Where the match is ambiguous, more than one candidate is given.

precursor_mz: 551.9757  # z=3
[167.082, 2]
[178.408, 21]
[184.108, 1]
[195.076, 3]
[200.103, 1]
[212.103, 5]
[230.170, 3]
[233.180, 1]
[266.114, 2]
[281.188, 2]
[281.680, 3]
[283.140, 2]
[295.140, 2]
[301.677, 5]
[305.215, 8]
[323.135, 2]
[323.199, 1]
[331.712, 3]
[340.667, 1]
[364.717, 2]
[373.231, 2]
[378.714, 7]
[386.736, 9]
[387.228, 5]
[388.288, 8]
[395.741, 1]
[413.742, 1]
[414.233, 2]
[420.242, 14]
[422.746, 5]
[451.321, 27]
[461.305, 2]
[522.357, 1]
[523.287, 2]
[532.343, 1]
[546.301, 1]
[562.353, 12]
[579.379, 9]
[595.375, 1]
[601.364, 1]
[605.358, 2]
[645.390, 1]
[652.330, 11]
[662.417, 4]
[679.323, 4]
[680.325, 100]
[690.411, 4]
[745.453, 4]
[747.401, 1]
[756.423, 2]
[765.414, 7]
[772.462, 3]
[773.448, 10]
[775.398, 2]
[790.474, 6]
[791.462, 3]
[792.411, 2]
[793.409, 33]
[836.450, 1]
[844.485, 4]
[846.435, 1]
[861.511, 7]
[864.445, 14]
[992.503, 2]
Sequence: (tmtpro)-DMEIAQT(-h2o)QK(tmtpro)
Confidence in the match: fairly high, 90%
Formula: C59[13C]14H122N14[15N]4O22S
Precursor error: -0.0 ppm
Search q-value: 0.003
Protein match: Microtubule-associated protein 4 (MAP4, P27816)
Location: 591-599
Neutral mass: 1652.905 Da
Order not fixed by the main ion series: M2-E3
Peaks accounted for:
[167.082, 2] (unknown)
[178.408, 21] (unknown)
[184.108, 1] (internal QT(-h2o)-CO)
[195.076, 3] (unknown)
[200.103, 1] (internal AQ)
[212.103, 5] (internal QT(-h2o))
[230.170, 3] (unknown)
[233.180, 1] (unknown)
[266.114, 2] (unknown)
[281.188, 2] (unknown)
[281.680, 3] (y2-NH3++)
[283.140, 2] (internal AQT(-h2o))
[295.140, 2] (unknown)
[301.677, 5] (unknown)
[305.215, 8] (whole tag)
[323.135, 2] (unknown)
[323.199, 1] (y3-NH3++)
[331.712, 3] (y3++)
[340.667, 1] (unknown)
[364.717, 2] (unknown)
[373.231, 2] (unknown)
[378.714, 7] (unknown)
[386.736, 9] (y4-H2O++)
[387.228, 5] (y4-NH3++)
[388.288, 8] (unknown)
[395.741, 1] (y4++)
[413.742, 1] (unknown)
[414.233, 2] (unknown)
[420.242, 14] (b1)
[422.746, 5] (y5-NH3++)
[451.321, 27] (y1)
[461.305, 2] (unknown)
[522.357, 1] (unknown)
[523.287, 2] (a2)
[532.343, 1] (unknown)
[546.301, 1] (precursor-NH3+++)
[562.353, 12] (y2-NH3)
[579.379, 9] (y2)
[595.375, 1] (unknown)
[601.364, 1] (unknown)
[605.358, 2] (unknown)
[645.390, 1] (y3-NH3)
[652.330, 11] (a3)
[662.417, 4] (y3)
[679.323, 4] (unknown)
[680.325, 100] (b3)
[690.411, 4] (unknown)
[745.453, 4] (unknown)
[747.401, 1] (unknown)
[756.423, 2] (unknown)
[765.414, 7] (a4)
[772.462, 3] (y4-H2O)
[773.448, 10] (y4-NH3)
[775.398, 2] (b4-H2O)
[790.474, 6] (y4)
[791.462, 3] (unknown)
[792.411, 2] (unknown)
[793.409, 33] (b4)
[836.450, 1] (a5)
[844.485, 4] (y5-NH3)
[846.435, 1] (b5-H2O)
[861.511, 7] (y5)
[864.445, 14] (b5)
[992.503, 2] (b6)

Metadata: The biological material was derived from Homo sapiens. Protease for the digest: trypsin. Peptides were fragmented with HCD and the spectra were recorded on Orbitrap Fusion Lumos.